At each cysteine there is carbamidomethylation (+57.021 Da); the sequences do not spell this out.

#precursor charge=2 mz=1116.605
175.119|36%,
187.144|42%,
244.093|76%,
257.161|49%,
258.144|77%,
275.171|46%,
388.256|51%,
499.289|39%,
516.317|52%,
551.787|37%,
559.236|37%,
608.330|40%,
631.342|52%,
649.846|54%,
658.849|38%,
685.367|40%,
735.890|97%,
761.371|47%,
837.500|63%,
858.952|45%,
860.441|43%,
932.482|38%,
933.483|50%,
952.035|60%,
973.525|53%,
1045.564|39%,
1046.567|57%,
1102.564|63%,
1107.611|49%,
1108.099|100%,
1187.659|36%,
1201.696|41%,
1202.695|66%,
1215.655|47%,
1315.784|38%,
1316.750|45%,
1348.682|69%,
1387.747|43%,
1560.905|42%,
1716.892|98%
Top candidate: [-17.0265]-QRVQHEVIELTATIDQLQK
Reliability: very strong, 99%
PTMs: cyclisation to pyroglutamate on the N-terminus; Molecular formula: C97H162N28O32; Intensity explained: 65%; Backbone bonds with an ion: 11 of 18; Source protein: Paramyosin (unc-15, P10567); Residues: 149-167; Protein's organism: Caenorhabditis elegans
Identified fragments:
parent-NH3^2	1108.099
b15	1716.892
b13-H2O^2	735.890
y2-NH3	258.144
int. DQ	244.093
b9	1102.564
b11-H2O^2	649.846
b8	973.525
y4	516.317
y5	631.342
y3	388.256
y2-H2O	257.161
parent-H2O^2	1107.611
b10	1215.655
b6	761.371
y2	275.171
b15^2	858.952
b12	1387.747
b7	860.441
b12-H2O^2	685.367
b10^2	608.330
y4-NH3	499.289
b11^2	658.849
b9^2	551.787
a10	1187.659

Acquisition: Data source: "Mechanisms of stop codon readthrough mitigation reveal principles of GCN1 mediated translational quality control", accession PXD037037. Organisms in this study: Caenorhabditis elegans and Homo sapiens. Digestion enzyme: trypsin. These are HCD spectra acquired on Q Exactive HF.